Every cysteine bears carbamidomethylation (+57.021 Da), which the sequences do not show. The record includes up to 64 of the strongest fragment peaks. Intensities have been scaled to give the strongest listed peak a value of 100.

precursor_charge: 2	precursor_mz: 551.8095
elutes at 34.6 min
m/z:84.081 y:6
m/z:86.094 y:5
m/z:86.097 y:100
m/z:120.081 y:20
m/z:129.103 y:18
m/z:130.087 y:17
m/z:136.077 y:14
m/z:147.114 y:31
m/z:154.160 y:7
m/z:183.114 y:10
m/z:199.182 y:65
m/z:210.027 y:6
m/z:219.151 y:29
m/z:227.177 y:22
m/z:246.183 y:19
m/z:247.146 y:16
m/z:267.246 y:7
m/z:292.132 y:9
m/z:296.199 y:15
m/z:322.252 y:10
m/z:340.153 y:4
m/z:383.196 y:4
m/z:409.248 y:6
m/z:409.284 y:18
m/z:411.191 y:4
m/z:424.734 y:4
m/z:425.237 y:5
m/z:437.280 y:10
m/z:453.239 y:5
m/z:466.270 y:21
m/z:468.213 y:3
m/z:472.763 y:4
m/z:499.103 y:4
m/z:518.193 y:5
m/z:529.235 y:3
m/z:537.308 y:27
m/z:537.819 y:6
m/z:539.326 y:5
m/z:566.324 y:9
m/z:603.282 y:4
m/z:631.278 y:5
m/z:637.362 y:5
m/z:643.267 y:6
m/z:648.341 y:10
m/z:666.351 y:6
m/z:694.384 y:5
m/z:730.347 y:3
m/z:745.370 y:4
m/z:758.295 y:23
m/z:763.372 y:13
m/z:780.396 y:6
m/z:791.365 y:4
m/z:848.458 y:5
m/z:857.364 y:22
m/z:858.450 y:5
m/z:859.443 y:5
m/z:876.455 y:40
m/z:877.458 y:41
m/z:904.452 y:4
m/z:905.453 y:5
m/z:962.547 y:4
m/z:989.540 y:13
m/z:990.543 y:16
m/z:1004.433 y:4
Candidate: LLLN(-nh3)EAGYVK
Probability correct: 75%
Other contenders: none close
Precursor neutral mass: 1101.604 Da
Annotated peaks: y1 = 147.11 | y2 = 246.18 | y3 = 409.25 | y4 = 466.27 | y5 = 537.31 | y6 = 666.35 | y7 = 763.37 | y8 = 876.46 | y9 = 989.54 | b2 = 227.18 | b4 = 437.28 | b5 = 566.32 | b6 = 637.36 | b7 = 694.38 | y1-H2O = 129.10 | y1-NH3 = 130.09 | y6-H2O = 648.34 | y8-H2O = 858.45 | b3-H2O = 322.25 | a2 = 199.18 | a4 = 409.28 | internal-AGY = 292.13 | internal-LN(-nh3)E = 340.15 | internal-LN(-nh3)EA = 411.19 | internal-LLN(-nh3)E = 453.24 | Imm-K-NH3 = 84.08 | Imm-L/I = 86.10 | Imm-Y = 136.08 | y8 isotope = 877.46 | y9 isotope = 990.54

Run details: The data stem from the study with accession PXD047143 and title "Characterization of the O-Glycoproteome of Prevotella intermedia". The sample was sourced from Prevotella intermedia ATCC 25611 = DSM 20706. Sample details: strain: ATCC 25611. Proteins were cut into peptides with trypsin. Acquisition was done on Orbitrap Fusion Lumos.